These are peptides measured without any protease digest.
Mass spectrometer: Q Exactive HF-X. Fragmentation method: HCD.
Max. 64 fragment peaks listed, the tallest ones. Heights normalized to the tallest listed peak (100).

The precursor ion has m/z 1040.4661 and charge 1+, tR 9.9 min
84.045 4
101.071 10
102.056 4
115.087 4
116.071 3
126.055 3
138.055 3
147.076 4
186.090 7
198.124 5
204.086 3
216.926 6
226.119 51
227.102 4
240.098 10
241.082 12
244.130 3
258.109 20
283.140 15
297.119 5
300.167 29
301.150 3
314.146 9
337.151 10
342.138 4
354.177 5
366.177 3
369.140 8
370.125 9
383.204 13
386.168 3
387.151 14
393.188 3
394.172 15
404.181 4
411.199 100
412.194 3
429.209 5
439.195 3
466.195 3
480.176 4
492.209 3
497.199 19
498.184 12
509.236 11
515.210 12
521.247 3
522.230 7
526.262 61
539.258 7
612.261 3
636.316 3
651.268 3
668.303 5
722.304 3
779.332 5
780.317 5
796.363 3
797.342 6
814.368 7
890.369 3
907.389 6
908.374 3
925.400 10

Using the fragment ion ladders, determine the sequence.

The neutral mass of the precursor (m/z 1040.4661, 1+) is 1039.459 Da.

y series, C-terminal end first, starting from the mass of water plus a proton (19.018):
y1 116.071: +97.053 = P
y2 244.130: +128.059 = Q
y3 301.150: +57.020 = G
y4 429.209: +128.059 = Q
y5 526.262: +97.053 = P
Mass difference, last y ion to MH+: 514.20 = an unread stretch

b series read N-terminus first; origin at a proton (1.007):
b2 258.109: +257.102 = a gap that fits A + W, or E + Q (order open)
b3 387.151: +129.042 = E
b4 515.210: +128.059 = Q
b5 612.261: +97.051 = P
b7 797.342: +185.081 = a gap that fits A + N, or G + Q (order open)
b8 925.400: +128.058 = Q
How far from the last b ion to MH+ minus water? 97.06 = P

That gives [gap 257.102]EQPQGQP; these steps do not settle the rest.

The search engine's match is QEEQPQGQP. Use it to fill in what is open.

- QE: calculated 257.101, observed 257.102
Total: 1039.457 Da calculated, 1039.459 Da from the precursor.

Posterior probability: 0.99
Fragment ions:
ion	m/z
y1+	116.071
y2+	244.130
y3+	301.150
y4+	429.209
y5+	526.262
b2+	258.109
b3+	387.151
b4+	515.210
b5+	612.261
b7+	797.342
b8+	925.400
y2-H2O+	226.119
y3-H2O+	283.140
y4-H2O+	411.199
y5-NH3+	509.236
b4-H2O+	497.199
b4-NH3+	498.184
b6-H2O+	722.304
b7-H2O+	779.332
b7-NH3+	780.317
b8-H2O+	907.389
b8-NH3+	908.374
a1+	101.071
int. QGQ	314.146
int. QPQ	354.177
E-H2O immonium	84.045
E immonium	102.056